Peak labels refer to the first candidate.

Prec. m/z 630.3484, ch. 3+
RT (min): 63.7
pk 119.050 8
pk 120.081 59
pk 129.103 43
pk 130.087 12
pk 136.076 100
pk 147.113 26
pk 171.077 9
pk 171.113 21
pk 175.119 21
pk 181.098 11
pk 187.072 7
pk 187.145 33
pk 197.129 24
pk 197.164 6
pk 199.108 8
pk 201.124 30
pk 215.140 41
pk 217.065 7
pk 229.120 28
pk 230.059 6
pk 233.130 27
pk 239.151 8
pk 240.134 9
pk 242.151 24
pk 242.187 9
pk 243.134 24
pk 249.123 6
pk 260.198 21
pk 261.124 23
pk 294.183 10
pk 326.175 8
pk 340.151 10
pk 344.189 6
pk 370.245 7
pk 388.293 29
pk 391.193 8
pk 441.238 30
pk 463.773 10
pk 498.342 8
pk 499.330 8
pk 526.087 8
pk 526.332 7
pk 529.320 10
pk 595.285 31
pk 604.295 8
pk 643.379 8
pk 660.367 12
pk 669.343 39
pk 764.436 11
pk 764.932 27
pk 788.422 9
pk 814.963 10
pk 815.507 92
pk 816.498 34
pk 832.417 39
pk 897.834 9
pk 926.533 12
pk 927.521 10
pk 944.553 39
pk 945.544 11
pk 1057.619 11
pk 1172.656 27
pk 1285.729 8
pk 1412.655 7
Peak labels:
- 136.076: imm Y
- 815.507: y7
- 129.103: y1-18
- 215.140: internal TL
- 832.417: b7
- 944.553: y8
- 669.343: internal PTLEID
- 187.145: internal TL-28
- 441.238: internal PTLE
- 201.124: internal ID-28
- 388.293: y3
- 229.120: internal ID
- 1172.656: y10
- 233.130: a2
- 147.113: y1
- 197.129: internal TL-18
- 242.151: internal LQ
- 243.134: internal LE
- 261.124: b2
- 260.198: y2
- 171.113: internal PT-28
- 926.533: y8-18
- 130.087: y1-17
- 181.098: internal PT-18
- 764.436: y13^2
- 1057.619: y9
- 927.521: y8-17
- 529.320: y9^2
- 814.963: y14^2
- 463.773: y8-18^2
- 242.187: y2-18
- 498.342: y4-18
- 499.330: y4-17
- 1285.729: y11
- 643.379: y11^2
- 604.295: b5
- 199.108: internal PT
- 187.072: internal EG
- 370.245: internal LQK
Ranked matches: {"YPTLEIDIEGELQKLK": 0.99}
PTMs: none | Formula: C86H141N19O28 | Calculated monoisotopic mass: 1888.0193 Da | Explained intensity: 73% | Backbone bonds with an ion: 10 of 15 | Precursor neutral mass: 1888.023 Da

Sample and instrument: The sample is from Homo sapiens. The fragmentation method was HCD.